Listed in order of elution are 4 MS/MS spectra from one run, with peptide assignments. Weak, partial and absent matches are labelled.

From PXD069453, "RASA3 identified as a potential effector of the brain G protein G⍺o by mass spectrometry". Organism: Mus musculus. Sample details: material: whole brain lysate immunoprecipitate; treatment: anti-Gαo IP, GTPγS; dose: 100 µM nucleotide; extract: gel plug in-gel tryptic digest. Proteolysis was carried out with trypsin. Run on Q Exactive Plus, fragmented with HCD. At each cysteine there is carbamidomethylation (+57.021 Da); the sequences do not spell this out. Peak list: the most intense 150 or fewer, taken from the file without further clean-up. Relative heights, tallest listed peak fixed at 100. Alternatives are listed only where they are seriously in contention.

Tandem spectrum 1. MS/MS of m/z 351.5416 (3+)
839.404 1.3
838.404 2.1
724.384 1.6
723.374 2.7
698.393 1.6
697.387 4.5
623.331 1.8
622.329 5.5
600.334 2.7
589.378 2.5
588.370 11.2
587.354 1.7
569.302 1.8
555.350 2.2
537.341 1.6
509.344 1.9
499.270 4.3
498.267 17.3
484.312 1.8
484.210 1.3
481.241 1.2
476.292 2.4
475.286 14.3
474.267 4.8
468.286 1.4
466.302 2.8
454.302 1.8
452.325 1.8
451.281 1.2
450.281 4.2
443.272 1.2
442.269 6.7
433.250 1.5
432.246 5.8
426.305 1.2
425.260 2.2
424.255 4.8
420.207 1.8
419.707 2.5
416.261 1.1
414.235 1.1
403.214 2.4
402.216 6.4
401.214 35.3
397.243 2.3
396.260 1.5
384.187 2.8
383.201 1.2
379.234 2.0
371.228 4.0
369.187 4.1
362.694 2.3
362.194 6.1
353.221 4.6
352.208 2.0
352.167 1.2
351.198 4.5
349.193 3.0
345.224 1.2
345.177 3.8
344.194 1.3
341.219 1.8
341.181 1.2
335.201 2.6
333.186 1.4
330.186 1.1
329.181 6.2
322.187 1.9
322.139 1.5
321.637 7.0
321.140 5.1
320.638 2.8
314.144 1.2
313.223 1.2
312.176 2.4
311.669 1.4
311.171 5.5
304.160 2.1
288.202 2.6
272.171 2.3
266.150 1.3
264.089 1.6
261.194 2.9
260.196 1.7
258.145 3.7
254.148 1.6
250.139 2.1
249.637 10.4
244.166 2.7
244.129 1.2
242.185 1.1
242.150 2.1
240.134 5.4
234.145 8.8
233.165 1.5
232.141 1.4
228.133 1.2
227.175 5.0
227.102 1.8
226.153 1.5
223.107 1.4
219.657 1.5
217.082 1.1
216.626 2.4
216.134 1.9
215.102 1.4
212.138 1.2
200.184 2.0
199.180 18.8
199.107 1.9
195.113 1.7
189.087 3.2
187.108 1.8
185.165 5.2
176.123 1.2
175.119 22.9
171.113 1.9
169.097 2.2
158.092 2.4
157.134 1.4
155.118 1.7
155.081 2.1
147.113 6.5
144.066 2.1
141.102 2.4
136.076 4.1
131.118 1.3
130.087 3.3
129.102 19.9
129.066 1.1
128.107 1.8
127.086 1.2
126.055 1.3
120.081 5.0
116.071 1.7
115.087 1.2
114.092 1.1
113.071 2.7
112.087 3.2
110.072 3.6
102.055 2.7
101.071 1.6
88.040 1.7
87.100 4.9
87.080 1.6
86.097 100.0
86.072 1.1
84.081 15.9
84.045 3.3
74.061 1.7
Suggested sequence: unassigned

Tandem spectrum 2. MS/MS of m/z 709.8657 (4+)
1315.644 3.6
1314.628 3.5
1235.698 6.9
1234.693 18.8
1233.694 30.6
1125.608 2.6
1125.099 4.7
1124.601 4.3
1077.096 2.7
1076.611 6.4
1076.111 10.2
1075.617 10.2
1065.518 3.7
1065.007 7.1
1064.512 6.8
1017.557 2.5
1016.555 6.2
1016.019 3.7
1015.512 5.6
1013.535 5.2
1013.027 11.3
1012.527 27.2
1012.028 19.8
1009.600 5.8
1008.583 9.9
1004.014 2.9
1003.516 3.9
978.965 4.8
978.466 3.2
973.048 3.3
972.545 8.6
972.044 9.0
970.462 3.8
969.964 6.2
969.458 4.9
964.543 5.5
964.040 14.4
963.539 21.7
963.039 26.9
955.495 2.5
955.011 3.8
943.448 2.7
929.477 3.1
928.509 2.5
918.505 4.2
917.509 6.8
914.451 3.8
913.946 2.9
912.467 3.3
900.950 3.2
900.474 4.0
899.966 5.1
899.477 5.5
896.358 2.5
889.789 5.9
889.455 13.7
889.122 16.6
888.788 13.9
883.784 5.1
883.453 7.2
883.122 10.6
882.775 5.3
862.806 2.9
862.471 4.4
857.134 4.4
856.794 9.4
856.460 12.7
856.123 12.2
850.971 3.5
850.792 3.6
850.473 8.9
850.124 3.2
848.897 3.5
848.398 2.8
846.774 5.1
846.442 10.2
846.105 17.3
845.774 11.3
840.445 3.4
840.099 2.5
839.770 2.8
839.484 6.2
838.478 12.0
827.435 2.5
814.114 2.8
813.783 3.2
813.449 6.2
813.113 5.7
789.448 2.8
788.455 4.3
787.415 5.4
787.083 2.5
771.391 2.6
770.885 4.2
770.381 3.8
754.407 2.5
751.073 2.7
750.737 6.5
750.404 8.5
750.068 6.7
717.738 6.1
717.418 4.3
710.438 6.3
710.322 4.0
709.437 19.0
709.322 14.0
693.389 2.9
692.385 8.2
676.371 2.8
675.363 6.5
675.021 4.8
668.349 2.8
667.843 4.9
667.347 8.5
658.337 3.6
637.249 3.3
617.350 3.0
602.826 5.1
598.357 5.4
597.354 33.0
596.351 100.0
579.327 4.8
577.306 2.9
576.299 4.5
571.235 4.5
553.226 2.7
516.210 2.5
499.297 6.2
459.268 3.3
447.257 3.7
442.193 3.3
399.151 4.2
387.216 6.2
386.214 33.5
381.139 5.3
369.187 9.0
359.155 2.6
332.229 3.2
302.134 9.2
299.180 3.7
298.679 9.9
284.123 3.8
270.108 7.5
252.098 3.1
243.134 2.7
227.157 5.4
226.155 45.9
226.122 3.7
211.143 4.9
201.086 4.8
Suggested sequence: TAEGTEPKPQGAIRS(+79.97)PQGLELPLPNR (90%)
Explained peaks: 201.09: internal-AE; 211.14: internal-LP; 226.16: internal-PK; 227.16: internal-PK 13C; 243.13: internal-LE; 284.12: b3-H2O; 298.68: y5++; 299.18: y5++ 13C; 302.13: b3; 359.16: b4; 369.19: y3-NH3; 386.21: y3; 387.22: y3 13C; 442.19: b5-H2O; 499.30: y4; 571.24: b6-H2O; 579.33: y5-NH3; 596.35: y5; 597.35: y5 13C; 598.36: y5 13C2; 617.35: y11++; 675.02: y18+++; 750.07: y20+++; 750.40: y20+++ 13C; 750.74: y20+++ 13C2; 751.07: y20+++ 13C3; 770.38: y13-NH3++; 770.89: y13-NH3++ 13C; 771.39: y13-NH3++ 13C2; 838.48: y7; 839.48: y7 13C; 845.77: y23+++; 846.11: y23+++ 13C; 846.44: y23+++ 13C2; 846.77: y23+++ 13C3; 888.79: y24+++; 889.12: y24+++ 13C; 889.46: y24+++ 13C2; 889.79: y24+++ 13C3; 899.48: y16++; 912.47: y25+++; 943.45: b18++; 963.04: y18-H3PO4++; 963.54: y18-H3PO4++ 13C; 964.04: y18-H3PO4++ 13C2; 964.54: y18-H3PO4++ 13C3; 1003.52: y18-NH3++; 1004.01: y18-NH3++ 13C; 1008.58: y9; 1012.03: y18++; 1012.53: y18++ 13C; 1013.03: y18++ 13C2; 1013.54: y18++ 13C3; 1015.51: b20-H3PO4++; 1016.02: b20-H3PO4++ 13C; 1064.51: b20++; 1065.01: b20++ 13C; 1075.62: y20-H3PO4++; 1076.11: y20-H3PO4++ 13C; 1076.61: y20-H3PO4++ 13C2; 1124.60: y20++; 1125.10: y20++ 13C; 1125.61: y20++ 13C2; 1233.69: y11; 1234.69: y11 13C; 1235.70: y11 13C2

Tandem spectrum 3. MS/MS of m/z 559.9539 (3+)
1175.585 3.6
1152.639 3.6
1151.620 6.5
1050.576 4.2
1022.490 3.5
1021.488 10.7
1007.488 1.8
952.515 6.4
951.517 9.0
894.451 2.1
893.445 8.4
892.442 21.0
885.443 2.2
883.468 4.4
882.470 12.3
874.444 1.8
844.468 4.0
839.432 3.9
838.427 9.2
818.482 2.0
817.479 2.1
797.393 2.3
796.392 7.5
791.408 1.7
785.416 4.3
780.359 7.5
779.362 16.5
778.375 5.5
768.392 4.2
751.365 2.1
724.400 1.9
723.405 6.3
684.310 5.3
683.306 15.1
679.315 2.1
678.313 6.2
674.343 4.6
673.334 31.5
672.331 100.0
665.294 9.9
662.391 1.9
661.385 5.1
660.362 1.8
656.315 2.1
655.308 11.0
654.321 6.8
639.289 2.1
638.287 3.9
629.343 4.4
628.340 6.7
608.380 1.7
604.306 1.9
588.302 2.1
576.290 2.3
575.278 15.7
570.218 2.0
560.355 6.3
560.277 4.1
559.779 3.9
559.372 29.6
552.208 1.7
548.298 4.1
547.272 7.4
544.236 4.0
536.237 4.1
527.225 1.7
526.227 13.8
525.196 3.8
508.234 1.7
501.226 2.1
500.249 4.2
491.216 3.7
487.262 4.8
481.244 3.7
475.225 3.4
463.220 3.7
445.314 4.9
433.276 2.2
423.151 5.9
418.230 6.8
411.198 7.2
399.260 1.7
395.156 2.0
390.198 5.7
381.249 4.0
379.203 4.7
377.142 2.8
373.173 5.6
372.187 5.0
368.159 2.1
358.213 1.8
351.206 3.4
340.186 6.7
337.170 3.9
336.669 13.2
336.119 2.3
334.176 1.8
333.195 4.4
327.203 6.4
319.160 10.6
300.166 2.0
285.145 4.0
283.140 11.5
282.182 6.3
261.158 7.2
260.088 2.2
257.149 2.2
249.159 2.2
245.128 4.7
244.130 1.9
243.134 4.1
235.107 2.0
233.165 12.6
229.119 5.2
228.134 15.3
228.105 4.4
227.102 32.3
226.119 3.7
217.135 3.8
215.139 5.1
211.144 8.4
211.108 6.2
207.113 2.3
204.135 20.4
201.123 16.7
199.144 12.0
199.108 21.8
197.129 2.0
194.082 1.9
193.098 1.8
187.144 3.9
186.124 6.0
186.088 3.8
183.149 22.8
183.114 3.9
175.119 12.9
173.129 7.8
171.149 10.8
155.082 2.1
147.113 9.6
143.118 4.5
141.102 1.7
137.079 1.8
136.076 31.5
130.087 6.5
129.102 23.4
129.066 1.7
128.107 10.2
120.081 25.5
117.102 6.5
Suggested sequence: FLSN(+0.98)GYIPIPGQQDK (95%)
Explained peaks: 120.08: imm(F); 129.10: y1-H2O; 130.09: y1-NH3; 136.08: imm(Y); 137.08: imm(Y) 13C; 147.11: y1; 233.17: a2; 244.13: y2-H2O; 260.09: internal-SN(+0.98)G; 261.16: b2; 283.14: internal-PGQ; 334.18: internal-GYI; 336.12: internal-N(+0.98)GY; 336.67: y6++; 337.17: y6++ 13C; 372.19: y3-H2O; 373.17: y3-NH3; 390.20: y3; 411.20: internal-PGQQ; 423.15: internal-SN(+0.98)GY; 463.22: b4; 500.25: y4-H2O; 501.23: y4-NH3; 526.23: internal-PGQQD; 527.23: internal-PGQQD 13C; 575.28: y5; 654.32: y6-H2O; 655.31: y6-NH3; 656.32: y6-NH3 13C; 665.29: b6-H2O; 672.33: y6; 673.33: y6 13C; 674.34: y6 13C2; 683.31: b6; 684.31: b6 13C; 768.39: y7-NH3; 778.38: b7-H2O; 779.36: b7-NH3; 780.36: b7-NH3 13C; 785.42: y7; 796.39: b7; 797.39: b7 13C; 839.43: precursor++; 882.47: y8; 883.47: y8 13C

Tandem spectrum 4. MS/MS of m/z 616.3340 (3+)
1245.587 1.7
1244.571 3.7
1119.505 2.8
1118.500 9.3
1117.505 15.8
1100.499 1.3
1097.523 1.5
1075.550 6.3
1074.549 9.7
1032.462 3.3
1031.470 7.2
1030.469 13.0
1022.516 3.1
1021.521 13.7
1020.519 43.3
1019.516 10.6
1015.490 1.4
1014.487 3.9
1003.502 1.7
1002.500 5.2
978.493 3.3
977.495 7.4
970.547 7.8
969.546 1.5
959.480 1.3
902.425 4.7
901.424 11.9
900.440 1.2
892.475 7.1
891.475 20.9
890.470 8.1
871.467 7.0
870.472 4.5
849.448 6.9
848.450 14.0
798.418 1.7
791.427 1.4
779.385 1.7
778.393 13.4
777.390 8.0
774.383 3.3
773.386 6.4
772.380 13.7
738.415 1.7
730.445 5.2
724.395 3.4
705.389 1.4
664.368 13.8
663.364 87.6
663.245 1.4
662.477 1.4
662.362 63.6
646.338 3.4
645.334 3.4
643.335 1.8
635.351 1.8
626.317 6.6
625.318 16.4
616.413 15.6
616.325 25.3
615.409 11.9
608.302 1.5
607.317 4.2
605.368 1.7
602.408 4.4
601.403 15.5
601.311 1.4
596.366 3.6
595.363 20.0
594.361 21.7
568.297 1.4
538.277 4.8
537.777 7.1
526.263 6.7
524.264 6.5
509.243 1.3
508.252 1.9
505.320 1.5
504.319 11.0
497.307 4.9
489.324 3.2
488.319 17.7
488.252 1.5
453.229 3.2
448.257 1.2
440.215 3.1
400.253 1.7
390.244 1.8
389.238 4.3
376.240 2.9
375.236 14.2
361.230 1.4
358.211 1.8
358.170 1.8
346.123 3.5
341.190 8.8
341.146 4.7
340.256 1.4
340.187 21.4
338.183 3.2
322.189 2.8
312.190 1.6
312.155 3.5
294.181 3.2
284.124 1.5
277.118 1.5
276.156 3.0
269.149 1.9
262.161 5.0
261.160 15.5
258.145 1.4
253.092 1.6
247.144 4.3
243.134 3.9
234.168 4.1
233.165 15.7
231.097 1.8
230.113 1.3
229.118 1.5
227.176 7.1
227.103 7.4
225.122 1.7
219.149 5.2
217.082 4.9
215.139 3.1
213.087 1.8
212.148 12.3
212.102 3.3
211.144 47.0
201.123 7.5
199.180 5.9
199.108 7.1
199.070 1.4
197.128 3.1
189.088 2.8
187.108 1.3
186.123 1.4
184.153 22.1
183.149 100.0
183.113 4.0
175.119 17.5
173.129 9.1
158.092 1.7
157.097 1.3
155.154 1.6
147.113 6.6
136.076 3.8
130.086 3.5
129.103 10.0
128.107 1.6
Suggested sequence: GVILHDYTDTELLLSR at M+2 (90%)
Explained peaks: 129.10: a2; 136.08: imm(Y); 157.10: b2; 158.09: y1-NH3; 175.12: y1; 358.21: y3-NH3; 375.24: y3; 376.24: y3 13C; 488.32: y4; 489.32: y4 13C; 601.40: y5; 602.41: y5 13C; 635.35: b6; 730.45: y6; 798.42: b7; 1014.49: b9; 1015.49: b9 13C; 1097.52: b10-H2O; 1244.57: b11